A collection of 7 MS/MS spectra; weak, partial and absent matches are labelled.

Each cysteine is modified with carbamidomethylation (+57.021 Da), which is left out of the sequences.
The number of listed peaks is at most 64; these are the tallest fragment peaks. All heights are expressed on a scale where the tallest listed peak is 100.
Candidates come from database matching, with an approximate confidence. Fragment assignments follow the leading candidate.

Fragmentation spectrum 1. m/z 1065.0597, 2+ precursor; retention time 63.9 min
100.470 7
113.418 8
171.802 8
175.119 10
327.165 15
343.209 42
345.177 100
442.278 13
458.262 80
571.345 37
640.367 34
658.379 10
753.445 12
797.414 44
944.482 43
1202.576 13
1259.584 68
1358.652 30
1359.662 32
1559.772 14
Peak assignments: y1 +R at 175.119; y3 +PA at 343.209; y4 +V at 442.278; y7 +PEE at 797.414; y8 +F at 944.482; y10 +EE at 1202.576; y11 +G at 1259.584; y12 +V at 1358.652; b3 +[Carbamyl]-TSL at 345.177; b4 +I at 458.262; b5 +L at 571.345; b6 +S at 658.379; b3-H2O at 327.165; b6-H2O at 640.367; b7-H2O at 753.445; y12 isotope at 1359.662
Proposed sequence: [Carbamyl]-TSLILSLVGEEFPEEVPAR, 0.90
Chemical formula: C95H153N23O32; Protein match: Mitochondrial Rho GTPase 2 (Rhot2, Q8JZN7)

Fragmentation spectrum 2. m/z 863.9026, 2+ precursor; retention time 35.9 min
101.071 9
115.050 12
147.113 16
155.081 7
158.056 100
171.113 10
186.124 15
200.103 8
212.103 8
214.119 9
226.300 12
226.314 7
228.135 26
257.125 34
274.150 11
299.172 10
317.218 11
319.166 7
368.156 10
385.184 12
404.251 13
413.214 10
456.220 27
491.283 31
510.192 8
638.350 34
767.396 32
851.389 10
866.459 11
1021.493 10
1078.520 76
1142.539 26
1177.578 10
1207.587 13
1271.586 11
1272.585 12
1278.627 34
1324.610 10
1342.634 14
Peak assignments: y1 +K at 147.113; y3 +GL at 317.218; y4 +S at 404.251; y5 +S at 491.283; y6 +F at 638.350; y7 +E at 767.396; y8 +V at 866.459; y10 +EM[Oxidation] at 1142.539; y11 +E at 1271.586; y12 +A at 1342.634; b1 +[Carbamyl]-N at 158.056; b2 +V at 257.125; b3 +Q at 385.184; b4 +A at 456.220; y11-CH4SO at 1207.587; y12-CH4SO at 1278.627; y12-H2O at 1324.610; b3-NH3 at 368.156; int GL at 171.113; int QA at 200.103; int VQ at 228.135; int VQA at 299.172; immonium Q at 101.071; y11 isotope at 1272.585
Proposed sequence: [Carbamyl]-NVQAEEM[Oxidation]VEFSSGLK, 0.90
Chemical formula: C72H115N19O28S; Protein match: ATP synthase F(1) complex subunit alpha, mitochondrial (Atp5f1a, Q03265)

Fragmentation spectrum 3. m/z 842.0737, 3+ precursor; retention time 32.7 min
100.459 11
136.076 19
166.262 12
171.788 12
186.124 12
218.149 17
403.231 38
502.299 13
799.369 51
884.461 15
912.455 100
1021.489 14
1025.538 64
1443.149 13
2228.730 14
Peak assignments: y2 +AK at 218.149; y4 +GQ at 403.231; y5 +V at 502.299; y9 at 1021.489; b7 at 799.369; b8 +I at 912.455; b9 +I at 1025.538; a8 at 884.461; immonium Y at 136.076
Proposed sequence: [Carbamyl]-TSRPENAIIYSNNEDFQVGQAK, 0.35 or something else, 0.65

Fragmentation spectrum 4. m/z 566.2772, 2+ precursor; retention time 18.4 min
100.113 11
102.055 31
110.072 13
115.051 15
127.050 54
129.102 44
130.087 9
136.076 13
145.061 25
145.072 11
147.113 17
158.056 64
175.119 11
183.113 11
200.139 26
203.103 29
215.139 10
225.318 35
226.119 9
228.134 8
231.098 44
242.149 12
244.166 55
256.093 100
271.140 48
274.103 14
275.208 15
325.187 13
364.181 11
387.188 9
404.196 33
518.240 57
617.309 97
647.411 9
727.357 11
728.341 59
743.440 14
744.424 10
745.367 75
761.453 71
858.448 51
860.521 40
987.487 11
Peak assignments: y1 +K at 147.113; y2 +P at 244.166; y3 +C at 404.196; y4 +N at 518.240; y5 +V at 617.309; y6 +Q at 745.367; y7 +I at 858.448; y8 +E at 987.487; b1 +[Carbamyl]-T at 145.061; b2 +E at 274.103; b3 +I at 387.188; y1-H2O at 129.102; y1-NH3 at 130.087; y6-NH3 at 728.341; b2-H2O at 256.093; int QV-CO at 200.139; int QV at 228.134; int IQ at 242.149; immonium E at 102.055
Proposed sequence: [Carbamyl]-TEIQVNCPK, 0.90
Chemical formula: C46H78N14O17S; Protein match: Synaptophysin-like protein 1 (Sypl1, O09117)

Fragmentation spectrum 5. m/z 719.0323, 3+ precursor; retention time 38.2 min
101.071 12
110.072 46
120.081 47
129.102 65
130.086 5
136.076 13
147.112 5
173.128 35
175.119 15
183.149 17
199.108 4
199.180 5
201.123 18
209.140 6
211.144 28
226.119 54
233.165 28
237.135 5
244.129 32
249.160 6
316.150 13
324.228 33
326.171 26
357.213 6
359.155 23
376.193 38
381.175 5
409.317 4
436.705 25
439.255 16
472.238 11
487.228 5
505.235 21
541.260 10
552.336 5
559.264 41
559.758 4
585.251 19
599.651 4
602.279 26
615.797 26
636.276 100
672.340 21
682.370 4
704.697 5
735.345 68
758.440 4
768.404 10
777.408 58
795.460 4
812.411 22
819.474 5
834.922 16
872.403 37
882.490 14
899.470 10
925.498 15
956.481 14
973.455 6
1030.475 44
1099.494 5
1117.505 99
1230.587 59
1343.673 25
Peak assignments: y1 +R at 175.119; y4 +GSG at 376.193; y5 +E at 505.235; y6 +M at 636.276; y7 +V at 735.345; y8 +H at 872.403; y8 2+ at 436.705; y9 +T at 973.455; y9 2+ at 487.228; y10 +G at 1030.475; y11 +S at 1117.505; y12 +L at 1230.587; y12 2+ at 615.797; y13 +L at 1343.673; y13 2+ at 672.340; y15 2+ +PL at 777.408; y16 2+ +D at 834.922; y17 3+ +K at 599.651; y18 2+ +D at 956.481; b2 +[Carbamyl]-SL at 244.129; b3 +D at 359.155; b5 +KD at 602.279; b7 +PL at 812.411; b8 +L at 925.498; y11-H2O at 1099.494; y15-H2O 2+ at 768.404; b2-H2O at 226.119; b5-NH3 at 585.251; int LS-CO at 173.128; int PL-CO at 183.149; int LS at 201.123; int HV-CO at 209.140; int PL at 211.144; int HV at 237.135; int PLL at 324.228; int DPL at 326.171; int LDK at 357.213; int DPLL at 439.255; int LDKD at 472.238; immonium H at 110.072
Proposed sequence: [Carbamyl]-SLDKDPLLLSGTHVMEGSGR, 0.90
Chemical formula: C90H151N27O32S; Protein match: Plasma membrane calcium-transporting ATPase 1 (Atp2b1, G5E829)

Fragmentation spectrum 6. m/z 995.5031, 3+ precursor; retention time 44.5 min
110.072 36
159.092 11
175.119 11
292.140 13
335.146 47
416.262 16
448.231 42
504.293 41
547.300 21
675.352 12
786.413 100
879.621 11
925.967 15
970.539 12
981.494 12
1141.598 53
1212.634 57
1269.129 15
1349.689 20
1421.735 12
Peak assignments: y1 +R at 175.119; y3 +QI at 416.262; y7 at 786.413; y9 +AI at 970.539; y11 +GN at 1141.598; y12 +A at 1212.634; y13 +H at 1349.689; y17 2+ at 925.967; y24 2+ at 1269.129; b3 +[Carbamyl]-GPH at 335.146; b4 +L at 448.231; b5 +V at 547.300; b6 +Q at 675.352; immonium H at 110.072; immonium W at 159.092
Proposed sequence: [Carbamyl]-GPHLVQSDGTVPFWAHAGNAIPSADQIR, 0.40 or something else, 0.60

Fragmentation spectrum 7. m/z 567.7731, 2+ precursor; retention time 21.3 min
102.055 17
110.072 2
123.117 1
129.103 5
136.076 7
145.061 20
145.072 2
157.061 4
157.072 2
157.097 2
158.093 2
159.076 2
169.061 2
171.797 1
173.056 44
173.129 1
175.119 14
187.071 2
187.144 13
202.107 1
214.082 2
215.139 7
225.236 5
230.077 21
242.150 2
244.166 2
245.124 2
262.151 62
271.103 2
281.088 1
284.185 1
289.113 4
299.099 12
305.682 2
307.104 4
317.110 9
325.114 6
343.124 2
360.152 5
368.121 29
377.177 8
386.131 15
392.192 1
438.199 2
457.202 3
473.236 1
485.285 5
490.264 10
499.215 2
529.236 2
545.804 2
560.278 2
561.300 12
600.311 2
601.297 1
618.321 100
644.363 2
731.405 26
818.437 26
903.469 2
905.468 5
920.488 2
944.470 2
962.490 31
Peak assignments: y1 +R at 175.119; y2 +S at 262.151; y3 +D at 377.177; y4 +I at 490.264; y5 +A at 561.300; y6 +G at 618.321; y7 +I at 731.405; y8 +S at 818.437; y9 +S at 905.468; y10 +G at 962.490; b1 +[Carbamyl]-E at 173.056; b2 +G at 230.077; b3 +S at 317.110; y1-NH3 at 158.093; y2-NH3 at 245.124; y3-NH3 at 360.152; y4-NH3 at 473.236; y6-H2O at 600.311; y6-NH3 at 601.297; b3-H2O at 299.099; b4-H2O at 386.131; b5-H2O at 499.215; a1 at 145.061; a3 at 289.113; int IGA at 242.150; immonium E at 102.055
Proposed sequence: [Carbamyl]-EGSSIGAIDSR, 0.90
Chemical formula: C44H75N15O20; Protein match: Citrate synthase, mitochondrial (Cs, Q9CZU6)

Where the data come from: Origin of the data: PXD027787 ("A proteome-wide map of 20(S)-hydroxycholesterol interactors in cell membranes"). In terms of species, the sample is from Mus musculus. Sample conditions: strain: NIH3T3; material: cell lysate; extract: biotinylated 20(S)-hydroxycholesterol probe pulldown. Proteins were subjected to digestion with trypsin. The fragments were produced by HCD.